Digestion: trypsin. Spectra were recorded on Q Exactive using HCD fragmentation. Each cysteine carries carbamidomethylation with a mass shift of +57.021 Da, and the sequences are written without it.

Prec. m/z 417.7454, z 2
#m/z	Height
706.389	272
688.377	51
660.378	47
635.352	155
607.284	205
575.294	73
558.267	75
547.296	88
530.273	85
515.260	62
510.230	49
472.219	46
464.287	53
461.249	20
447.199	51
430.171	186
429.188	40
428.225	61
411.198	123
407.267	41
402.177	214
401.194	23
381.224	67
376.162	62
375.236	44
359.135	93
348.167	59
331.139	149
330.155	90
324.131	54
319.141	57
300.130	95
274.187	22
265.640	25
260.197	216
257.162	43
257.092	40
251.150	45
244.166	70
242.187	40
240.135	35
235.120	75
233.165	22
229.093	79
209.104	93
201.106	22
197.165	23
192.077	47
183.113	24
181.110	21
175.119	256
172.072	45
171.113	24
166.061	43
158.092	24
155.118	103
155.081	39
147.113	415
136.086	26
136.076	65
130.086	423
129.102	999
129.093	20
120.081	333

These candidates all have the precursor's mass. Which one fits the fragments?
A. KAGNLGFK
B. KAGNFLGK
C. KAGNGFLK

C. Series b and y, matched ions: 6 for A, 6 for B and 10 for C.

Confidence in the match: very strong, 99%
Fragment matches: 120.08 [immonium F] | 129.10 [y1-H2O] | 130.09 [y1-NH3] | 147.11 [y1] | 183.11 [b2-NH3] | 229.09 [internal GNG] | 240.14 [b3-NH3] | 242.19 [y2-H2O] | 257.16 [b3] | 260.20 [y2] | 300.13 [internal AGNG] | 319.14 [internal NGF] | 376.16 [internal GNGF] | 407.27 [y3] | 411.20 [b5-NH3] | 428.23 [b5] | 464.29 [y4] | 547.30 [a6] | 558.27 [b6-NH3] | 575.29 [b6] | 635.35 [y6] | 688.38 [b7] | 706.39 [y7]